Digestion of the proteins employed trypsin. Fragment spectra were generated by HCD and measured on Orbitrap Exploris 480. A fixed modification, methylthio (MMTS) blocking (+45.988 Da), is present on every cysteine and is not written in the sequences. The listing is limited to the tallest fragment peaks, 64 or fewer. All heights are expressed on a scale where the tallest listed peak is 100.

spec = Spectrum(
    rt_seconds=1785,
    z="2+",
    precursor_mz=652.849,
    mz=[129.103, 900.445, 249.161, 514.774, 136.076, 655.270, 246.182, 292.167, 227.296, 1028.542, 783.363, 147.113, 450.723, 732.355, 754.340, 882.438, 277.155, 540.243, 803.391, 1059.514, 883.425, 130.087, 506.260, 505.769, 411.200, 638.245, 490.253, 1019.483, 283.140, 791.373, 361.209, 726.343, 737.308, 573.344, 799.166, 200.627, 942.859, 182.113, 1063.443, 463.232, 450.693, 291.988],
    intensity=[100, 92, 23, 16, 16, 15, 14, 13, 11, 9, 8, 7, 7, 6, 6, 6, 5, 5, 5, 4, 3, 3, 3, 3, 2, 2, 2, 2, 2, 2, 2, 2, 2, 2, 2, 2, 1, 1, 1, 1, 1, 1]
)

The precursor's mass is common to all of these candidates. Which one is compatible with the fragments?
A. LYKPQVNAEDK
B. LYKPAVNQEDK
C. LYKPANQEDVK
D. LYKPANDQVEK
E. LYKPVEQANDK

C

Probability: 99%
Labelled peaks: 147.113 (y1), 246.182 (y2), 361.209 (y3), 490.253 (y4), 732.355 (y6), 803.391 (y7), 900.445 (y8), 450.723 (y8++), 1028.542 (y9), 514.774 (y9++), 277.155 (b2), 573.344 (b5), 1059.514 (b9), 129.103 (y1-H2O), 130.087 (y1-NH3), 882.438 (y8-H2O), 883.425 (y8-NH3), 505.769 (y9-H2O++), 506.260 (y9-NH3++), 249.161 (a2), 283.140 (PAN internal), 292.167 (YK internal), 411.200 (PANQ internal), 540.243 (PANQE internal), 655.270 (PANQED internal), 136.076 (imm Y)